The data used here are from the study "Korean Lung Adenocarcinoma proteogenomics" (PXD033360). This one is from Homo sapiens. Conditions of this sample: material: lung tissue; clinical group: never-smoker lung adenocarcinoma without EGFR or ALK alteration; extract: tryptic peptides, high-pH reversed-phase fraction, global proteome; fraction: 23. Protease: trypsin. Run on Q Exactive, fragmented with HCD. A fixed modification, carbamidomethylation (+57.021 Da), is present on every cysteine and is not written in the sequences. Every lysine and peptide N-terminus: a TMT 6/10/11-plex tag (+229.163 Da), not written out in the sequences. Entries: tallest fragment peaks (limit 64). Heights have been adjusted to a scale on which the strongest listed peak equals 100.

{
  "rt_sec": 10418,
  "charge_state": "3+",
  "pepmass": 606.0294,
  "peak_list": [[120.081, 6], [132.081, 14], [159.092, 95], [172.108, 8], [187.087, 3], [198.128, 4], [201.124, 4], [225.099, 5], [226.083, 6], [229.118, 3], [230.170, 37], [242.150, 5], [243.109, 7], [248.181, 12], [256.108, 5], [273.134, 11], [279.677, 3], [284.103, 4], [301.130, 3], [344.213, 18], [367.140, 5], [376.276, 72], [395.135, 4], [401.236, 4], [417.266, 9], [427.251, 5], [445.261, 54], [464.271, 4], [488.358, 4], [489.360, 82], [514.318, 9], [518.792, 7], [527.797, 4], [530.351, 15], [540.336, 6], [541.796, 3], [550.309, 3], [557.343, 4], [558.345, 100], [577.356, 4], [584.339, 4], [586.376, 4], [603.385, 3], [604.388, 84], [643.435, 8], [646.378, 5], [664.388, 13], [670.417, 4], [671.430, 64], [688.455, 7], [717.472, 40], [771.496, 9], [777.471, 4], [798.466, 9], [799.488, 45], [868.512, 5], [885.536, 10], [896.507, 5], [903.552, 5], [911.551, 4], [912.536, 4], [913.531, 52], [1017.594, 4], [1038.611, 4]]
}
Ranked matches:
#1 NTLLQNWLDIK | confident, 99%
Matched intensity: 82%
Bond coverage: 10 of 10
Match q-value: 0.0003
Source protein: Inactive tyrosine-protein kinase PEAK1 (PEAK1, Q9H792)
Position in protein: 1688-1698
Measured neutral mass: 1815.066 Da
Assignments:
* 159.092 = imm. W
* 201.124 = int LD-CO
* 229.118 = int LD
* 230.170 = cleaved tag
* 242.150 = int LQ
* 243.109 = int QN
* 273.134 = int NW-CO
* 301.130 = int NW
* 344.213 = b1
* 376.276 = y1
* 417.266 = a2
* 427.251 = b2-H2O
* 445.261 = b2
* 489.360 = y2
* 530.351 = a3
* 540.336 = b3-H2O
* 558.345 = b3
* 586.376 = y3-H2O
* 604.388 = y3
* 643.435 = a4
* 671.430 = b4
* 717.472 = y4
* 771.496 = a5
* 799.488 = b5
* 885.536 = y5-H2O
* 896.507 = b6-NH3
* 903.552 = y5
* 913.531 = b6
* 1017.594 = y6